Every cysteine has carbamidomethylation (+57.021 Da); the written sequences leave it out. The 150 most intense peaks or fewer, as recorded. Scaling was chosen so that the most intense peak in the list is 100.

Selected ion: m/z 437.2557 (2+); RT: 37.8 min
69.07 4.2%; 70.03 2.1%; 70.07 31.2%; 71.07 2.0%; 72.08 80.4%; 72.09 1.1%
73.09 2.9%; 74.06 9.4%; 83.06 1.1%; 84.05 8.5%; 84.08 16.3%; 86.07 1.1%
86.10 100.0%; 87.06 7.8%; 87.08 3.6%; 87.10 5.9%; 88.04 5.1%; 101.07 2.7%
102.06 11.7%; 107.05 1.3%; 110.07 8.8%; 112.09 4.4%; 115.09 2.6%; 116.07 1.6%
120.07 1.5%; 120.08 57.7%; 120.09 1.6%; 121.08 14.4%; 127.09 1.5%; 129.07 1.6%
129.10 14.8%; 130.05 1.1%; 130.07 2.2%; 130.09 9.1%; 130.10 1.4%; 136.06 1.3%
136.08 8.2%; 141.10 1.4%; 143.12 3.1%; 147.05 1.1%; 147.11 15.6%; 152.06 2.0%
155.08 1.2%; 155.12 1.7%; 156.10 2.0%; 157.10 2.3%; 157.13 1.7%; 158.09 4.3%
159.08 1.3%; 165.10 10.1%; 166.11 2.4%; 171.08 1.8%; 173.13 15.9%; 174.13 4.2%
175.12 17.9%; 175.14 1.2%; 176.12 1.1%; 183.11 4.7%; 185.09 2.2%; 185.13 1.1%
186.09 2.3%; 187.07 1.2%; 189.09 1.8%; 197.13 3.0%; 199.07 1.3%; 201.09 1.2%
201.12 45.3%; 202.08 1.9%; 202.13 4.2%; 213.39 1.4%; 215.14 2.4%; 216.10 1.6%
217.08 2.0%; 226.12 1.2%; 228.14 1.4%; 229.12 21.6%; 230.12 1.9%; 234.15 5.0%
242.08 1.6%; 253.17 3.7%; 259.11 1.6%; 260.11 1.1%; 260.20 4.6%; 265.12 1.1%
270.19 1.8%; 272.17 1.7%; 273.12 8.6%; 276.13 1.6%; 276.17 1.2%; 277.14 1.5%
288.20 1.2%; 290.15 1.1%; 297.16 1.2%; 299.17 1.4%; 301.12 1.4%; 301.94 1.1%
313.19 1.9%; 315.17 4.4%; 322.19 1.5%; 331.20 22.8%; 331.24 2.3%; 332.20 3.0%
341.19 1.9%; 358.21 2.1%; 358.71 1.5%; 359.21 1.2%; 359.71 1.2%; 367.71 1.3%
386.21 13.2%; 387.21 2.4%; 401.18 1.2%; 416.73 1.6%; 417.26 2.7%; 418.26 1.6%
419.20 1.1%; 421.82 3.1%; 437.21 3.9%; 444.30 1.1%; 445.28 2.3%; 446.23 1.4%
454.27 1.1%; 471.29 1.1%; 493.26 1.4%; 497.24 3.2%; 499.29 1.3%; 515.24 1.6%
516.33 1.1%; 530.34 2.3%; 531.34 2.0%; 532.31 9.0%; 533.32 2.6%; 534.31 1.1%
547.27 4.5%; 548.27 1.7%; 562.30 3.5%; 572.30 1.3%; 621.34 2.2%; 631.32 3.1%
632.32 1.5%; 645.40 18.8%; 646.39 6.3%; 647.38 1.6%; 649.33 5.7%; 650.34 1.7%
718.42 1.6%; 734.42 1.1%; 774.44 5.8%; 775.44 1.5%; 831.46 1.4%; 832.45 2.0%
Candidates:
* VEISNAIK	0.99
PTMs: none
Theoretical neutral mass: 872.4967 Da
Precursor error: +0.1 ppm
Protein: Nuclear autoantigen Sp-100 (SP100, P23497)
Species: Homo sapiens
Measured neutral mass: 872.497 Da
Order not shown by the fragments: none
Peak assignments: 86.10 (immonium L/I), 72.08 (immonium V), 201.12 (a(2)), 229.12 (b(2)), 645.40 (y(6)), 84.08 (immonium K-NH3), 147.11 (y(1)), 129.10 (y(1)-H2O), 386.21 (int. ISNA), 102.06 (immonium E), 130.09 (y(1)-NH3), 532.31 (y(5)), 273.12 (int. SNA), 84.05 (immonium E-H2O), 87.06 (immonium N), 87.10 (immonium L/I 13C), 774.44 (y(7)), 260.20 (y(2)), 315.17 (int. ISN), 158.09 (int. NA-CO), 202.13 (a(2) 13C), 73.09 (immonium V 13C), 533.32 (y(5) 13C), 387.21 (int. ISNA 13C), 331.24 (y(3)), 445.28 (y(4)), 186.09 (int. NA), 202.08 (int. SN), 230.12 (b(2) 13C), 157.13 (int. AI-CO), 775.44 (y(7) 13C), 299.17 (int. NAI), 297.16 (int. ISN-H2O), 185.13 (int. AI)
Looks chimeric with: IRYESLTDPSK (3+), giving 234.15 (y(2)), 270.19 (b(2)), 331.20 (y(3)), 446.23 (y(4)), 547.27 (y(5)), 562.30 (b(4)), 649.33 (b(5))

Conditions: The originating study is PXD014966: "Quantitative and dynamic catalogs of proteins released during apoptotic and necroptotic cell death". Taxonomy: Homo sapiens. Conditions of this sample: time: 3 h; method: label-free. Enzymatic digestion was performed using trypsin. Note that fragmentation was by HCD.